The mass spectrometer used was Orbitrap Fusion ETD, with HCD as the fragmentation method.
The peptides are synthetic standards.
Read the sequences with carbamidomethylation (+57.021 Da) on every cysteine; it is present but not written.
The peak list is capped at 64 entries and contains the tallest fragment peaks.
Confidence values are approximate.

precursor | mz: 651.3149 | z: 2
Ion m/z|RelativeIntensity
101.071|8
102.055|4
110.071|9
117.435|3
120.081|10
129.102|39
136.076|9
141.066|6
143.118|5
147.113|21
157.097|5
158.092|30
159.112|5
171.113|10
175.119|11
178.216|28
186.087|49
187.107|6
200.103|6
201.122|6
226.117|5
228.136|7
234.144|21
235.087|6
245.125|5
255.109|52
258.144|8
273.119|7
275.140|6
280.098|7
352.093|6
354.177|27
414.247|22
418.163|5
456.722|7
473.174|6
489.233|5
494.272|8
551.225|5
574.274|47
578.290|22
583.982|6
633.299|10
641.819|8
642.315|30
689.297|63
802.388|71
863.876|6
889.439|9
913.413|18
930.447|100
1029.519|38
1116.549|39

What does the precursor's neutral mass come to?
It comes to 1300.615 Da, via (m/z − 1.00728) × 2.

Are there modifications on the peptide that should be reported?
No modifications to list.

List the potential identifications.
NASVQLDCPAAR
Match probability: 99%

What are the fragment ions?
* 101.071 = imm. Q
* 158.092 = a2
* 159.112 = int. SV-CO
* 175.119 = y1
* 186.087 = b2
* 187.107 = int. SV
* 228.136 = int. VQ
* 245.125 = a3
* 255.109 = b3-H2O
* 258.144 = int. ASV
* 273.119 = b3
* 354.177 = b4-H2O
* 414.247 = y4
* 456.722 = y8-H2O²⁺
* 574.274 = y5
* 642.315 = prec-H2O²⁺
* 689.297 = y6
* 802.388 = y7
* 913.413 = y8-NH3
* 930.447 = y8
* 1029.519 = y9
* 1116.549 = y10

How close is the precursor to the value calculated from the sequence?
Using the theoretical m/z of 651.3170, one obtains an error of -3.2 ppm.

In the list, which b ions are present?
b2 and b3.

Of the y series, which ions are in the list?
y1, y4, y5, y6, y7, y8, y9 and y10.

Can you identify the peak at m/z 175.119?
m/z 175.119 is y1: the last residue (R), charge 1+.